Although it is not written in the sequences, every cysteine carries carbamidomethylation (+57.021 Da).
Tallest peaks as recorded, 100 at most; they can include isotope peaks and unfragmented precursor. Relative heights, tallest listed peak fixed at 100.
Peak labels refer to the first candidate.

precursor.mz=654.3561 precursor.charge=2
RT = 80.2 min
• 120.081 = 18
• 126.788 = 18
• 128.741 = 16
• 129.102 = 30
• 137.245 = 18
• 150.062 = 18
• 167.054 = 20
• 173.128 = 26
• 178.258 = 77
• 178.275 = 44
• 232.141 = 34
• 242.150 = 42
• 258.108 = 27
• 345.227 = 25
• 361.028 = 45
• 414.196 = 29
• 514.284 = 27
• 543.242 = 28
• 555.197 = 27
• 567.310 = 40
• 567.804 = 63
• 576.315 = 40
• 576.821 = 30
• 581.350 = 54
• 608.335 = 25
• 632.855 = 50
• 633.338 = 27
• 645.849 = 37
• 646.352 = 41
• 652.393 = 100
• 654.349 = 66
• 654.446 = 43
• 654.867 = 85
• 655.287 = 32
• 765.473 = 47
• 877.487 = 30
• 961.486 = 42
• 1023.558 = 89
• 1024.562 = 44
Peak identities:
232.141: y2 +GR
345.227: y3 +I
581.350: y5 +HV
652.393: y6 +A
765.473: y7 +I
1023.558: y9 +EE
576.315: y10++ +Q
414.196: b3 +[Carbamyl]-IQE
543.242: b4 +E
567.310: b10++
877.487: y8-NH3
567.804: y10-NH3++
129.102: a1
645.849: precursor-NH3++
258.108: QE internal
576.821: y10++ isotope
646.352: precursor-NH3++ isotope
1024.562: y9 isotope
Sequence: [Carbamyl]-IQEEIAHVIGR
Probability: 90%
Modified residues: carbamylation on the N-terminus; Bonds covered: 9 of 10; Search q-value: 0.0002; Measured neutral mass: 1306.698 Da

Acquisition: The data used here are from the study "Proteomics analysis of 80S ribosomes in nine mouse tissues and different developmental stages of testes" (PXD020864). The sample material stems from Mus musculus. Experimental condition: material: liver; time: adult; extract: 80S ribosome (monosome) proteins. Digestion: trypsin. The peptide ions were fragmented by HCD; the mass spectrometer was Orbitrap Fusion Lumos.